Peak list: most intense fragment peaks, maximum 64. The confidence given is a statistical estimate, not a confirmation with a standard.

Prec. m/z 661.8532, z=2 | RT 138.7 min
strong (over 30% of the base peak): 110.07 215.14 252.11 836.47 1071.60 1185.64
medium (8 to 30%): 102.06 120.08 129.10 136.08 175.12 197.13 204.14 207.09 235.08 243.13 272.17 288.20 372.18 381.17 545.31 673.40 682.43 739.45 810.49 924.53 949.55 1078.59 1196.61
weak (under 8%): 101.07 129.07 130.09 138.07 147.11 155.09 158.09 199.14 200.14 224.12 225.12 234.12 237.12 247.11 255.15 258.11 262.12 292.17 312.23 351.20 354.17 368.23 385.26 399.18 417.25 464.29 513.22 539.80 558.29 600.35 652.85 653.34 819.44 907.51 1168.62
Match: HNFNAGPSILPR
ID confidence: very strong
Mods: none | Formula: C59H91N19O16 | Error: +2.1 ppm | Share of listed intensity explained: 51% | Backbone bonds with an ion: 9 of 11 | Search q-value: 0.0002 | Precursor neutral mass: 1321.692 Da | Residues the ladder does not order: P7-I9
Peak annotations:
y1: 175.12
y2: 272.17
y3: 385.26
y6: 682.43
y7: 739.45
y8: 810.49
y9: 924.53
y10: 1071.60
y11: 1185.64
b2: 252.11
b3: 399.18
b4: 513.22
y1-NH3: 158.09
y2-NH3: 255.15
y3-NH3: 368.23
y9-NH3: 907.51
y11-NH3: 1168.62
b2-NH3: 235.08
b3-H2O: 381.17
a2: 224.12
precursor-H2O++: 652.85
precursor-NH3++: 653.34
internal-AG-CO: 101.07
internal-AG: 129.07
internal-NF-CO: 234.12
internal-NF: 262.12
imm(H): 110.07
imm(F): 120.08

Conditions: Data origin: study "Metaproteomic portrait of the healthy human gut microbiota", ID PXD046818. Recorded for this sample: organism: human gut metagenome; material: feces; clinical group: healthy. Protease used: trypsin. Run on orbitrap, fragmented with HCD.